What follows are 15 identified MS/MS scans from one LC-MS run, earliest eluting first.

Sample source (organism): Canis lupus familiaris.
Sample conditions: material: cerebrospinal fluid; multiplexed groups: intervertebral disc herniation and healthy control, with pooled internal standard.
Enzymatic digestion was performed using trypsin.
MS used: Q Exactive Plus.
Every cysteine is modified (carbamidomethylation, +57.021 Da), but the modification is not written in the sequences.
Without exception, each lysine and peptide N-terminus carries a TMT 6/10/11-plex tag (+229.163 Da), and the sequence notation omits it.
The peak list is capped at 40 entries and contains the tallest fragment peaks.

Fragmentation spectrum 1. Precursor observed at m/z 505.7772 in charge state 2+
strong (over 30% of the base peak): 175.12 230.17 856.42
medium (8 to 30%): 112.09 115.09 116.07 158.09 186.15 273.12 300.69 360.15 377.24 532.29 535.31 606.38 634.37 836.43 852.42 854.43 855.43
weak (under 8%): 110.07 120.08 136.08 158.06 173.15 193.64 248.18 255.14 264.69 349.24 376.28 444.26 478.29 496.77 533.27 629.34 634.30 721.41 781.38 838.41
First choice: FTGVSDR (confidence 99%)
Chemical formula: C41[13C]4H72N11[15N]O14
Mass error: +0.3 ppm
Marked peaks:
R-NH3 immonium 112.09
F immonium 120.08
y1-NH3 158.09
y1 175.12
intact tag 230.17
y2-NH3 273.12
a1 349.24
y3-NH3 360.15
b1 377.24
b2 478.29
precursor-H2O²⁺ 496.77
y5 533.27
b3 535.31
a4 606.38
b4 634.37
b5 721.41
b6 836.43

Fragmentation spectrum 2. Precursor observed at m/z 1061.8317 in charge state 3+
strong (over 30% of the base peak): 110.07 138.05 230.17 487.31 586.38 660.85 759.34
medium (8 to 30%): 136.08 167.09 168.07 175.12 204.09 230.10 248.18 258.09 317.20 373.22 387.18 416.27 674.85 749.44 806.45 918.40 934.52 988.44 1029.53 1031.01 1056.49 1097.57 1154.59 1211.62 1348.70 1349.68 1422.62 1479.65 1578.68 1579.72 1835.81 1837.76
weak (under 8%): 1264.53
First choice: SVAVYGQYGGHPCVGSAFETQPCEPTR (confidence 99%)
Chemical formula: C135[13C]4H208N37[15N]O44S2
Mass error: -0.6 ppm
Marked peaks:
H immonium 110.07
Y immonium 136.08
y1 175.12
int(PC-CO) 230.10
intact tag 230.17
int(PC) 258.09
b1 317.20
y3 373.22
b2 416.27
b3 487.31
b4 586.38
b11²⁺ 674.85
b5 749.44
y6 759.34
b6 806.45
y16²⁺ 918.40
b7 934.52
y8 988.44
b8 1097.57
b9 1154.59
b10 1211.62
b11 1348.70
y12 1422.62
y13 1479.65
y16 1835.81

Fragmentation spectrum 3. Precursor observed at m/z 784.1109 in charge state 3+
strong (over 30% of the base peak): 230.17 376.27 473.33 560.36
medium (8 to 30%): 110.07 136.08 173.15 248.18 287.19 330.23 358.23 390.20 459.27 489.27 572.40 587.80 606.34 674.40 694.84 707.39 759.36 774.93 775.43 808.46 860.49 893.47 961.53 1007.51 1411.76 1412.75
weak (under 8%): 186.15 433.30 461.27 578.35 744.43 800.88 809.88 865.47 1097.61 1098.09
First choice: CVPVCGVPSKPFMGK (confidence 90%)
Chemical formula: C97[13C]12H179N22[15N]3O25S3
Mass error: +5.5 ppm
Marked peaks:
intact tag 230.17
y1 376.27
b1 390.20
y2 433.30
a2 461.27
b2 489.27
y5 808.46
Probably co-isolated: GATFTWNPSK (2+, m/z 783.94): b2 358.23, b3 459.27, y3 560.36, b4 606.34, y4 674.40, b5 707.39, b6 893.47, y6 961.53, b7 1007.51

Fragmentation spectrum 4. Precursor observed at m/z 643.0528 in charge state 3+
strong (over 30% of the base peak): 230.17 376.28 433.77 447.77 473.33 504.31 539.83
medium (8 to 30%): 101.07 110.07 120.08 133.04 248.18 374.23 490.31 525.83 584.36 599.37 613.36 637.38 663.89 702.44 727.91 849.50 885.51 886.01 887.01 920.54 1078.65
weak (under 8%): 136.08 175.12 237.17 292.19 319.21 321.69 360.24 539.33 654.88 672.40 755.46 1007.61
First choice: KCFLAFTQPK (confidence 99%)
Chemical formula: C82[13C]12H150N17[15N]3O20S
Mass error: -0.2 ppm
Marked peaks:
Q immonium 101.07
F immonium 120.08
C(cam) immonium 133.04
intact tag 230.17
y2²⁺ 237.17
b2²⁺ 374.23
y1 376.28
b3²⁺ 447.77
y2 473.33
b4²⁺ 504.31
b5²⁺ 539.83
y3-NH3 584.36
b6²⁺ 613.36
precursor-NH3³⁺ 637.38
b7-H2O²⁺ 654.88
b7²⁺ 663.89
y4 702.44
b8²⁺ 727.91
y5 849.50
y6 920.54
b4 1007.61
b5 1078.65

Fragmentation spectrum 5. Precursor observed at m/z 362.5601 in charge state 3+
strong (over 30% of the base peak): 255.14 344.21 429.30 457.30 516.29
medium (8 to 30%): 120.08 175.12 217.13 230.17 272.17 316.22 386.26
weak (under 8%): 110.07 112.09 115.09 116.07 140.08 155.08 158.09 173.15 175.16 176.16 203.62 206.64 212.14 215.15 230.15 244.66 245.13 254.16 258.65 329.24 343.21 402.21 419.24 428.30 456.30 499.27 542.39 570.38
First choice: NIIPFPR (confidence 99%)
Chemical formula: C49[13C]4H85N12[15N]O11
Mass error: -1.0 ppm
Marked peaks:
R-NH3 immonium 112.09
F immonium 120.08
y1-NH3 158.09
y1 175.12
int(PF-CO) 217.13
intact tag 230.17
int(PF) 245.13
y2-H2O 254.16
y2-NH3 255.14
y4²⁺ 258.65
y2 272.17
a1 316.22
b1 344.21
y3-NH3 402.21
y3 419.24
a2 429.30
b2 457.30
y4-NH3 499.27
y4 516.29
a3 542.39
b3 570.38

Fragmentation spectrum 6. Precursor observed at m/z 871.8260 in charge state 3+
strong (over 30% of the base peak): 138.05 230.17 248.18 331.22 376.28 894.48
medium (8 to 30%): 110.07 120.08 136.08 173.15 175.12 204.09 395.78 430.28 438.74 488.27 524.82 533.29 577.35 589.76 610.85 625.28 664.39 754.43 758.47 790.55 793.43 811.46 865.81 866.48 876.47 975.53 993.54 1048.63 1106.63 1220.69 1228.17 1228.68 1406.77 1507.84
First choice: TVFSETVITSVGDEEGKK (confidence 99%)
Chemical formula: C107[13C]12H196N23[15N]3O38
Mass error: +1.7 ppm
Marked peaks:
F immonium 120.08
intact tag 230.17
b1 331.22
y1 376.28
y3²⁺ 395.78
b2 430.28
y5²⁺ 524.82
b3 577.35
y7²⁺ 610.85
b4 664.39
y10²⁺ 754.43
y3 790.55
b5 793.43
precursor-H2O³⁺ 865.81
a6 866.48
b6-H2O 876.47
b6 894.48
y14²⁺ 975.53
b7 993.54
y5 1048.63
b8 1106.63
y7 1220.69
y9 1406.77
y10 1507.84

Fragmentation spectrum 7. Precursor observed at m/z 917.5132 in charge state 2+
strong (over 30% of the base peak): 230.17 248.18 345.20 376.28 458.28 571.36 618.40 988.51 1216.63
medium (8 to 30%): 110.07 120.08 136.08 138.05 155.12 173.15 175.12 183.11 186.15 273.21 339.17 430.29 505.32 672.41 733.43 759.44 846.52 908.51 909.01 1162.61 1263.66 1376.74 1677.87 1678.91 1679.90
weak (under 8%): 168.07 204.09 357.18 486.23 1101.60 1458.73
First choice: DILTSNDIDIEK (confidence 99%)
Chemical formula: C74[13C]8H138N16[15N]2O28
Mass error: -1.0 ppm
Marked peaks:
intact tag 230.17
b1 345.20
y1 376.28
a2 430.29
b2 458.28
y2 505.32
b3 571.36
y3 618.40
b4 672.41
y4 733.43
b5 759.44
y5 846.52
precursor-H2O²⁺ 908.51
precursor-NH3²⁺ 909.01
b7 988.51
b8 1101.60
y8 1162.61
b9 1216.63
y9 1263.66
y10 1376.74

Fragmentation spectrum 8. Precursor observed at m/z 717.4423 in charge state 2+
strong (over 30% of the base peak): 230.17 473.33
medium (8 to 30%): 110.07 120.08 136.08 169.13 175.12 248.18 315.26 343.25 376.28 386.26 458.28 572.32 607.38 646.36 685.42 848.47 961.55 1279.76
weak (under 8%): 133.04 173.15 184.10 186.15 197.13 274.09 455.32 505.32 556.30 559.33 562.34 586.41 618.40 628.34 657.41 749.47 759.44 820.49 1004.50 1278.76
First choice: IDNLYLPK (confidence 99%)
Chemical formula: C62[13C]8H114N12[15N]2O17
Mass error: +0.3 ppm
Marked peaks:
Y immonium 136.08
intact tag 230.17
a1 315.26
b1 343.25
y1 376.28
y2-H2O 455.32
b2 458.28
y2 473.33
b3 572.32
y3 586.41
y4 749.47
b5 848.47
b6 961.55

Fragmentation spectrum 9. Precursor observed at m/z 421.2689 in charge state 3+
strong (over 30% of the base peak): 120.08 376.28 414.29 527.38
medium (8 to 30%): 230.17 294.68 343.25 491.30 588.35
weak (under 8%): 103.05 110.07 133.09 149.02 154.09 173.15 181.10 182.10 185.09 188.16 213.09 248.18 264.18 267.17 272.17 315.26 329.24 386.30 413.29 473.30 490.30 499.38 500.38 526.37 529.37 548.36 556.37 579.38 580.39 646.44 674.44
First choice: LALFPDK (confidence 99%)
Chemical formula: C55[13C]8H102N10[15N]2O14
Mass error: +0.1 ppm
Marked peaks:
F immonium 120.08
int(PD-CO) 185.09
int(PD) 213.09
intact tag 230.17
y3²⁺ 294.68
a1 315.26
b1 343.25
y1 376.28
a2 386.30
b2 414.29
y2 491.30
a3 499.38
b3 527.38
y3 588.35
b4 674.44

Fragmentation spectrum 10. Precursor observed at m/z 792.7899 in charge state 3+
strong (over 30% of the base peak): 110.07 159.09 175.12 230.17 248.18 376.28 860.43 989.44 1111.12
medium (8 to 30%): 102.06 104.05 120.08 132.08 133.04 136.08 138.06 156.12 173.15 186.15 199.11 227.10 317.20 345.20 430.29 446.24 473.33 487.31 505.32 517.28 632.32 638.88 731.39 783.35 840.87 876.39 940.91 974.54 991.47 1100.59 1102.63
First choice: SLHTLFGDKLCTVASLR (confidence 90%)
Chemical formula: C100[13C]8H180N26[15N]2O29S
Mass error: +3.3 ppm
Marked peaks:
H immonium 110.07
F immonium 120.08
C(cam) immonium 133.04
y1 175.12
intact tag 230.17
b1 317.20
b2 430.29
y9²⁺ 638.88
b8 1100.59

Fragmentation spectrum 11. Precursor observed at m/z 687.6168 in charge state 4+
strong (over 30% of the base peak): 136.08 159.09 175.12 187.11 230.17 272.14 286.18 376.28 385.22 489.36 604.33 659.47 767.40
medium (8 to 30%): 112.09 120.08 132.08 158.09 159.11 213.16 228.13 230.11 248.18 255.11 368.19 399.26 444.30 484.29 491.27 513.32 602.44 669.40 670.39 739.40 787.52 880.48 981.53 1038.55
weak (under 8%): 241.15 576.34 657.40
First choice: TLCYITGWGETQGTYGAGLLK (confidence 99%)
Chemical formula: C119[13C]8H197N27[15N]2O36S
Mass error: -0.9 ppm
Marked peaks:
Y immonium 136.08
W immonium 159.09
int(TQ) 230.11
intact tag 230.17
y1 376.28
b2 444.30
y2 489.36
a3 576.34
y3 602.44
b3 604.33
y4 659.47
a4 739.40
b4 767.40
y6 787.52
b5 880.48
b6 981.53
b7 1038.55

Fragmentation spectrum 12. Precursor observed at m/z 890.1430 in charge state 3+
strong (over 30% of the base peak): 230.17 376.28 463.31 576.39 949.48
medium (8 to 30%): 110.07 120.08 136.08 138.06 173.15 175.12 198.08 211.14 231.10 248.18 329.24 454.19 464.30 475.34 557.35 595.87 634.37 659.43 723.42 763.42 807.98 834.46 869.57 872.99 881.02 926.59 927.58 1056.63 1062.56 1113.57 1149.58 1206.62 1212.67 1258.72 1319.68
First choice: VFSAEADLSGITEEGPLM[+15.9949]LSK (confidence 99%)
Chemical formula: C112[13C]8H196N24[15N]2O39S
Mass error: -0.4 ppm
Marked peaks:
F immonium 120.08
int(PL) 211.14
intact tag 230.17
int(TE) 231.10
b1 329.24
y1 376.28
y2 463.31
y3 576.39
b4 634.37
y4-CH4SO 659.43
y4 723.42
b5 763.42
b6 834.46
y6-CH4SO 869.57
y7-CH4SO 926.59
b7 949.48
b8 1062.56
b9 1149.58
b10 1206.62

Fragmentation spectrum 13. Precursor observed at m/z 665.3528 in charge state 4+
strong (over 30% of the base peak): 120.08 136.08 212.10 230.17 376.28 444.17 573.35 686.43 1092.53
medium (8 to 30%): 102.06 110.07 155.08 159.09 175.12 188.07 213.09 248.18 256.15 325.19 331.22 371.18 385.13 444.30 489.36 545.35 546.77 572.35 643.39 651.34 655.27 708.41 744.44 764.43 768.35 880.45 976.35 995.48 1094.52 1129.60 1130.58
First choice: TLEIPGSSDPNIIPDGDFSSLVR (confidence 90%)
Chemical formula: C114[13C]4H189N28[15N]O40
Mass error: +2.6 ppm
Marked peaks:
E immonium 102.06
F immonium 120.08
int(PG) 155.08
y1 175.12
int(PN) 212.10
int(DP) 213.09
intact tag 230.17
int(PNI) 325.19
b1 331.22
int(PDGD) 385.13
int(PGSSD) 444.17
b2 444.30
a3 545.35
y10²⁺ 546.77
b3 573.35
y12-NH3²⁺ 651.34
b4 686.43
y6 708.41
y8 880.45
y9 995.48
y10 1092.53
b9 1129.60

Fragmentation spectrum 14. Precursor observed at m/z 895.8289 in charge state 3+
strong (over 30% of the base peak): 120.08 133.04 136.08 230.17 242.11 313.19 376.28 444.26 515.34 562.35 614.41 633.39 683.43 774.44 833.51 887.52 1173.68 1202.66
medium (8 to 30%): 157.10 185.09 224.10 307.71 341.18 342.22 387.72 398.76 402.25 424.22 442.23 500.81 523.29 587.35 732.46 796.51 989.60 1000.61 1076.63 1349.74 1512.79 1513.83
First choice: ATLVCLISDFYPSGVTVAWK (confidence 99%)
Chemical formula: C120[13C]8H199N25[15N]2O33S
Mass error: -0.2 ppm
Marked peaks:
F immonium 120.08
C(cam) immonium 133.04
Y immonium 136.08
int(GV) 157.10
int(PS) 185.09
int(PSG-H2O) 224.10
intact tag 230.17
int(PSG) 242.11
int(PSGV) 341.18
y1 376.28
b2 402.25
int(PSGVT) 442.23
b3 515.34
y2 562.35
b4 614.41
y3 633.39
y4 732.46
b5 774.44
y5 833.51
b6 887.52
y7 989.60
b7 1000.61
y8 1076.63
y9 1173.68
b9 1202.66
b10 1349.74
b11 1512.79

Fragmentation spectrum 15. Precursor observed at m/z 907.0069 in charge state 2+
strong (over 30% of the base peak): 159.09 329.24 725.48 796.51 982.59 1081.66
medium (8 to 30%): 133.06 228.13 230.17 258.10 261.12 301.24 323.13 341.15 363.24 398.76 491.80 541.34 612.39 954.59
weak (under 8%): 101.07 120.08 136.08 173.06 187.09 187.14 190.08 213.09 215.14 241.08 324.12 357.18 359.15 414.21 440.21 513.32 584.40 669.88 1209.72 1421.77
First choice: VPSVLAWVQETIAGN (confidence 99%)
Chemical formula: C80[13C]4H134N19[15N]O24
Mass error: +0.4 ppm
Marked peaks:
Q immonium 101.07
y1 133.06
W immonium 159.09
y2-NH3 173.06
int(TI-CO) 187.14
y2 190.08
int(TI) 215.14
int(VQ) 228.13
intact tag 230.17
y3 261.12
a1 301.24
b1 329.24
int(QET-H2O) 341.15
y4-NH3 357.18
int(QET) 359.15
int(WVQ) 414.21
b3 513.32
a4 584.40
b4 612.39
b5 725.48
b6 796.51
a7 954.59
b7 982.59
b8 1081.66
b9 1209.72